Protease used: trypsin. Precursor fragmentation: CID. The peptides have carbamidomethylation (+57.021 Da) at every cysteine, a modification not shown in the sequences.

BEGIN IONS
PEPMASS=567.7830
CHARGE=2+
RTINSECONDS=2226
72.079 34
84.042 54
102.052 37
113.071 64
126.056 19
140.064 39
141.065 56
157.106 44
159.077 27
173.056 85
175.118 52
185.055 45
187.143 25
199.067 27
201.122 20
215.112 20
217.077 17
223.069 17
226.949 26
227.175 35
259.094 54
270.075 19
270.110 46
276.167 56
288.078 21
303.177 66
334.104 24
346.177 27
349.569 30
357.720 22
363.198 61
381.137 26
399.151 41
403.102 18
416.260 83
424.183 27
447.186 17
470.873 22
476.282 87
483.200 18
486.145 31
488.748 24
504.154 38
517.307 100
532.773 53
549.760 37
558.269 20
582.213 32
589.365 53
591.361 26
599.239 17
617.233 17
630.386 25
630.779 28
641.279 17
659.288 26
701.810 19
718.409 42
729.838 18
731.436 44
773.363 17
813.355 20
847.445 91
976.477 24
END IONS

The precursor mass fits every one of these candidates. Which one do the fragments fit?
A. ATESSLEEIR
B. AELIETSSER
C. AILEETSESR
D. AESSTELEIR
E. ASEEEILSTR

Final answer: E, ASEEEILSTR. b and y ions matched to peaks: 1 for A, 1 for B, 1 for C, 2 for D and 10 for E.

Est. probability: 0.99
What each peak is: 141.07 is b2-H2O, 157.11 is y1-H2O, 159.08 is b2, 175.12 is y1, 270.11 is b3-H2O, 276.17 is y2, 363.20 is y3, 399.15 is b4-H2O, 476.28 is y4, 488.75 is y8^2, 589.37 is y5, 641.28 is b6-H2O, 659.29 is b6, 718.41 is y6, 847.45 is y7